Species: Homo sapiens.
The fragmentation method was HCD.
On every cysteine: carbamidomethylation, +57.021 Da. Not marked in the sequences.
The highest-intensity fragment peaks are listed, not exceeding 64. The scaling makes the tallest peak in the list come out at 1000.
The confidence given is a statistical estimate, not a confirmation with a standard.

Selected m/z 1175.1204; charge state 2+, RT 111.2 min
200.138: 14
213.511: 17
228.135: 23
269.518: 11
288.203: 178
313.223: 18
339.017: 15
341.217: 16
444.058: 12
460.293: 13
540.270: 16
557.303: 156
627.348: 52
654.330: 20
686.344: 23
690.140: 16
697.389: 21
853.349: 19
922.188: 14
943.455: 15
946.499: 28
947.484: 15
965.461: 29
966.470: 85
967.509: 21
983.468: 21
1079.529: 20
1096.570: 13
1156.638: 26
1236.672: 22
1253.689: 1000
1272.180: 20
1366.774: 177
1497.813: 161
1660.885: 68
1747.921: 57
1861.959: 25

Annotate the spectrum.
y2 288.203
y5 557.303
y6 686.344
y8 946.499
y10 1156.638
y11 1253.689
y11²⁺ 627.348
y12 1366.774
y13 1497.813
y14 1660.885
y15 1747.921
y16 1861.959
b3 228.135
b4 341.217
b9 983.468
y5-NH3 540.270
y11-NH3 1236.672
b9-H2O 965.461
b10-NH3 1079.529
a3 200.138
a4 313.223
int. PPLFLE 697.389

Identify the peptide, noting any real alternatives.
GGLIFNSYMLPPLFLEPGDLR [almost certain, 99%]

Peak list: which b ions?
b3, b4 and b9.

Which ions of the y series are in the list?
y2, y5, y6, y8, y10, y11, y12, y13, y14, y15 and y16.